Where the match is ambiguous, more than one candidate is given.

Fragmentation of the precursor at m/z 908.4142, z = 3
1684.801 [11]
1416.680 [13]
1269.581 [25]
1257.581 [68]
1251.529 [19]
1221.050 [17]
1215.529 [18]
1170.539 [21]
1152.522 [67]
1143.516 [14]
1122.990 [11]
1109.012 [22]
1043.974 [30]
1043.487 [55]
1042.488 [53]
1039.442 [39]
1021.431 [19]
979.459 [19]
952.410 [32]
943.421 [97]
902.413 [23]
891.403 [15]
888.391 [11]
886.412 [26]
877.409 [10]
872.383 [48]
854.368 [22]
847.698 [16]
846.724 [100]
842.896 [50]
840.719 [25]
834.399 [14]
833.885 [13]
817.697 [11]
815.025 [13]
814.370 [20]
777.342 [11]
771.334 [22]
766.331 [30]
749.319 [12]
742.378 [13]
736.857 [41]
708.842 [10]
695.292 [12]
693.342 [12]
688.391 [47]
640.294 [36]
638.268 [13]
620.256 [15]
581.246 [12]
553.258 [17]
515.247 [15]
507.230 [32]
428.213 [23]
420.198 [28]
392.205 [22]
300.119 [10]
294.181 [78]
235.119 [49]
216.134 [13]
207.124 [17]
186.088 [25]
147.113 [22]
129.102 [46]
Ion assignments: 147.113: y1+ +K, 294.181: y2+ +F, 553.258: y5+ +SGD, 640.294: y6+ +S, 771.334: y7+ +M, 872.383: y8+ +T, 943.421: y9+ +A, 1042.488: y10+ +V, 1170.539: y11+ +Q, 1257.581: y12+ +S, 693.342: y13++ +K, 736.857: y14++ +S, 1684.801: y16+ +PD, 842.896: y16++, 886.412: y17++ +S, 979.459: y18++ +W, 1043.487: y20++ +GA, 1109.012: y21++ +M, 1152.522: y22++ +S, 1221.050: y23++ +H, 814.370: y23+++, 1269.581: y24++ +P, 846.724: y24+++, 186.088: b2+ +AN, 420.198: b4+ +PH, 507.230: b5+ +S, 638.268: b6+ +M, 695.292: b7+ +G, 766.331: b8+ +A, 952.410: b9+ +W, 1039.442: b10+ +S, 1251.529: b12+ +PD, 777.342: b15++ +SKS, 1215.529: b24++, 129.102: y1-H2O+, 854.368: y8-H2O+, 833.885: y16-H2O++, 877.409: y17-H2O++, 1143.516: y22-H2O++, 620.256: b6-H2O+, 1021.431: b10-H2O+, 392.205: a4+, 902.413: p-H2O+++, 207.124: internal PH-CO, 216.134: internal SK, 235.119: internal PH, 300.119: internal SPD, 428.213: internal PDSK, 515.247: internal PDSKS, 581.246: internal PHSMGA
Sequences that fit: {"ANPHSMGAWSPDSKSQVATMSSGDFK": "firm"}
Modifications: none
Chemical formula: C115H175N33O40S2
Precursor error: +3.4 ppm
Intensity explained: 86%
Bonds covered: 21 of 25
Protein: Isocitrate dehydrogenase [NADP] (Celly_0015, F0RFA8)
Organism: Cellulophaga lytica
Stretches of unproven order: A1-N2, P11-D12, S22-D24

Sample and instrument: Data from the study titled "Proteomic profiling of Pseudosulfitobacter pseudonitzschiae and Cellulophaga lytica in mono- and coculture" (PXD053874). The study covers Cellulophaga lytica and Pseudosulfitobacter pseudonitzschiae. Conditions of this sample: material: cells from agar colonies; medium: RMAR agar (1.2% agar). Proteolysis was carried out with trypsin. Instrument: Orbitrap Exploris 480, HCD.